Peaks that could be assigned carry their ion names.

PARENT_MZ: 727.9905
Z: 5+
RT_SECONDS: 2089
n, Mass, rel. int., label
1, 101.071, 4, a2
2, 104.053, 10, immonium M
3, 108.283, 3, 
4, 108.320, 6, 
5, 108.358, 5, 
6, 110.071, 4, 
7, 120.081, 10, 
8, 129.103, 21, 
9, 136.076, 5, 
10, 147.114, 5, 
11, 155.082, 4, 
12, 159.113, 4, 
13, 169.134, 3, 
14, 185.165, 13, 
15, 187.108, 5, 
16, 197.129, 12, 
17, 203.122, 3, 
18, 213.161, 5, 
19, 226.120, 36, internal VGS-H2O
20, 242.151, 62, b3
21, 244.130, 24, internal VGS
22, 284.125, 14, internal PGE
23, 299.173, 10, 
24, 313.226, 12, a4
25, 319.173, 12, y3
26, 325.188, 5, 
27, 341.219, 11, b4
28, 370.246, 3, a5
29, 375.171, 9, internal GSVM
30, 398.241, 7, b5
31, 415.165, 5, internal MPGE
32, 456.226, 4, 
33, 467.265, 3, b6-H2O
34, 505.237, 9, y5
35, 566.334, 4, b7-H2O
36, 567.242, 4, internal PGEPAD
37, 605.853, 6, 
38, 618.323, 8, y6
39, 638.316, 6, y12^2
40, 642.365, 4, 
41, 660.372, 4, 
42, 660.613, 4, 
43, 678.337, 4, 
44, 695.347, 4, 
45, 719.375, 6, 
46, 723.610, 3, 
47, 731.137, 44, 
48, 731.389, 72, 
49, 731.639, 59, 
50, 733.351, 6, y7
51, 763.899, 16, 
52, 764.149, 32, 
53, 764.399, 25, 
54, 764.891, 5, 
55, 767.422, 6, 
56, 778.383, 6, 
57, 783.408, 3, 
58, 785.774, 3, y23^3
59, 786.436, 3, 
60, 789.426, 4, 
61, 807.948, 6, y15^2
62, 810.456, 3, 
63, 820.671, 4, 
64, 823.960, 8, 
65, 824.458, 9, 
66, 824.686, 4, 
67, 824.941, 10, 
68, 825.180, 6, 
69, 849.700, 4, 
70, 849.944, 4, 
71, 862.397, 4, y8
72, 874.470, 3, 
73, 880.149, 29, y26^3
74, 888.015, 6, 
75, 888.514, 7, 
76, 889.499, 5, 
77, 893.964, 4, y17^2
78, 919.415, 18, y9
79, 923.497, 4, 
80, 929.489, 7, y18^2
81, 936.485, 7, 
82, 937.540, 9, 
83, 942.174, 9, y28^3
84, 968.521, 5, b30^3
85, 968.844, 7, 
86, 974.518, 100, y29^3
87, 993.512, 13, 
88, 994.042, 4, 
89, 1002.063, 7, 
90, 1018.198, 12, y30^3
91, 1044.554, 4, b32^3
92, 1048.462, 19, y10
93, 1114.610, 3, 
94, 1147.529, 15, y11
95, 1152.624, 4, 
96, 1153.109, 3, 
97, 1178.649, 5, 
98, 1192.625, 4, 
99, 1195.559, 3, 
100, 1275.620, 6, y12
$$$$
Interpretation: GALVGSVMPGEPADKAGIKAGDILLKVEGEDIADSGR (99%)
Modifications: none
Intensity explained: 46%
Bonds covered: 20 of 36
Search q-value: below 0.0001
Species: Nitratidesulfovibrio vulgaris
Measured neutral mass: 3634.916 Da
Order taken from the database: G1-L3, S6-V7, G10-E11, P12-D14, K15-K19, G21-D22, A33-D34, S35-R37

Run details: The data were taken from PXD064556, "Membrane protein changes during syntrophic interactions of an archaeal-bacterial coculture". The study's record names Nitratidesulfovibrio vulgaris str. Hildenborough and Methanococcus maripaludis S2. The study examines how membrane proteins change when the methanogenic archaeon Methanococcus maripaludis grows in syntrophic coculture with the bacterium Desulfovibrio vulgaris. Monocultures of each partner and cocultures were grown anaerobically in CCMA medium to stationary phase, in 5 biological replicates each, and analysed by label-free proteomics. Sample details: material: whole cells; medium: CCMA medium, anaerobic, 37 °C; time: stationary phase. Enzymatic digestion was performed using trypsin. Note that the data were acquired on Orbitrap Exploris 480 with HCD fragmentation.